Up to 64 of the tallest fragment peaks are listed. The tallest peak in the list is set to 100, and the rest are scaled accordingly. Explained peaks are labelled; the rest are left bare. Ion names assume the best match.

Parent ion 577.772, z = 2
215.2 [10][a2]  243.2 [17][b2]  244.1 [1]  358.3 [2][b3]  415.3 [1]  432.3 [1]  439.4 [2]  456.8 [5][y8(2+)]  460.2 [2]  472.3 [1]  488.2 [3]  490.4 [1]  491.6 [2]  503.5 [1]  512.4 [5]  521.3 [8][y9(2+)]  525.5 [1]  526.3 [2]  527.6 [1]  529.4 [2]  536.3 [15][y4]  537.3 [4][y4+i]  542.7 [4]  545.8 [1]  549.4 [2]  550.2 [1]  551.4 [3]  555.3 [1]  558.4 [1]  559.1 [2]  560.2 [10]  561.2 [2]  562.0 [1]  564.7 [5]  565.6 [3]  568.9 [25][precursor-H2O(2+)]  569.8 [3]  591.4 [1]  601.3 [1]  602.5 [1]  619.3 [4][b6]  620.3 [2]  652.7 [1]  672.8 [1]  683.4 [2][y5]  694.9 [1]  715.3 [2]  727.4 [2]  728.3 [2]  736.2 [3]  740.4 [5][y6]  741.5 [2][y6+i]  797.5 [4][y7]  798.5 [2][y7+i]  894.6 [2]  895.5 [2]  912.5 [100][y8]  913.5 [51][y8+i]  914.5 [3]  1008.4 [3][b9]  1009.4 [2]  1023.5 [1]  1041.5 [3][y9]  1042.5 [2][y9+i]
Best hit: LEN(deam)GGFPYEK (0.99)
Chemical formula: C53H75N11O18 | Share of listed intensity explained: 74% | Bond coverage: 7 of 9 | Measured neutral mass: 1153.529 Da

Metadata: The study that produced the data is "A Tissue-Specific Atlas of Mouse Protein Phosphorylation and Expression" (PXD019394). Origin (species): Mus musculus. Experimental condition: run type: fraction series; material: brain; extract: whole proteome, in-gel tryptic digest; fraction: 12. The protein sample was treated with trypsin for digestion. Fragmentation was carried out by CID, with LTQ Orbitrap as the instrument. MS2 resolution: low (0.5 m/z tolerance).